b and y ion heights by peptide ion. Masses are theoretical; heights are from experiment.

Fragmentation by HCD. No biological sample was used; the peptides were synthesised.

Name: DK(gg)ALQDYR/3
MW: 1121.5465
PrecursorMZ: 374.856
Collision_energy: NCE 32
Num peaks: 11
175.119 24 y1
338.182 100 y2
358.172 15 b2
383.198 2 y6^2+
393.193 4 b6^2+
429.209 31 b3
453.209 25 y3
542.293 4 b4
581.268 33 y4
694.352 6 y5
765.389 6 y6

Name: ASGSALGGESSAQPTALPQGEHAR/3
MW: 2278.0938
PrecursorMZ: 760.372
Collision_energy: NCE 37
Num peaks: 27
159.076 10 b2
175.119 6 y1
216.098 5 b3
246.156 4 y2
303.130 8 b4
374.167 11 b5
383.215 15 y3
397.699 18 y7^2+
454.241 2 y8^2+
487.251 5 b6
512.258 2 y4
544.273 2 b7
569.279 13 y5
588.810 4 y11^2+
601.294 1 b8
697.338 8 y6
730.337 4 b9
794.390 100 y7
817.369 1 b10
907.474 13 y8
975.438 2 b12
978.512 11 y9
1079.559 6 y10
1103.496 3 b13
1176.612 47 y11
1304.671 3 y12
1375.708 2 y13

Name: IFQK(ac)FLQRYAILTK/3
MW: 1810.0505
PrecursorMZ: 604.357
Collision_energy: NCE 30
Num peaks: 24
147.113 9 y1
248.160 18 y2
261.160 16 b2
361.245 12 y3
389.218 3 b3
432.769 3 y7^2+
474.329 4 y4
496.798 7 y8^2+
545.366 1 y5
552.322 2 b8^2+
553.340 8 y9^2+
559.324 3 b4
626.874 20 y10^2+
669.372 4 b10^2+
708.429 2 y6
711.927 45 y11^2+
775.956 100 y12^2+
849.490 69 y13^2+
864.530 2 y7
992.589 1 y8
1105.673 1 y9
1252.741 3 y10
1337.736 3 b10
1450.821 2 b11

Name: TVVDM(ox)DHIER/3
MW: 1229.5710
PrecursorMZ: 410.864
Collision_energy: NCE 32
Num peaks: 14
175.119 99 y1
201.123 44 b2
277.656 42 y4^2+
304.162 71 y2
335.169 20 y5^2+
408.687 39 y6^2+
417.246 71 y3
466.201 94 y7^2+
515.735 52 y8^2+
554.305 100 y4
565.269 2 y9^2+
669.331 80 y5
816.367 12 y6
931.394 25 y7

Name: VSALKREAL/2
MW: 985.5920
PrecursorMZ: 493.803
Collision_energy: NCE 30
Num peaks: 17
132.102 20 y1
187.108 14 b2
203.139 2 y2
258.145 7 b3
308.692 2 y5^2+
365.235 7 y6^2+
371.229 3 b4
392.737 2 b7^2+
400.753 36 y7^2+
428.256 15 b8^2+
444.269 100 y8^2+
488.283 14 y4
616.378 27 y5
729.462 18 y6
784.468 3 b7
800.499 28 y7
887.531 18 y8

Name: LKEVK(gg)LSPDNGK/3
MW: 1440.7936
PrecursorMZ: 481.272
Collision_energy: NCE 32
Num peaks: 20
147.113 10 y1
204.134 7 y2
242.186 12 b2
265.632 17 y5^2+
309.148 5 y6^2+
318.177 19 y3
356.721 4 b5^2+
371.229 9 b3
433.204 13 y4
456.779 2 b7^2+
470.297 10 b4
486.759 7 y8^2+
530.257 100 y5
617.289 52 y6
664.862 11 y11^2+
712.435 15 b5
730.373 22 y7
825.519 3 b6
912.551 2 b7
972.511 2 y8

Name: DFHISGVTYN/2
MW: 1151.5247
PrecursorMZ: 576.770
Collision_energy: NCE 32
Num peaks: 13
133.061 100 y1
263.103 1 b2
296.124 37 y2
397.172 3 y3
400.162 75 b3
429.211 3 b8^2+
513.246 41 b4
600.278 17 b5
640.294 4 y6
657.299 26 b6
756.367 34 b7
857.415 24 b8
1020.479 4 b9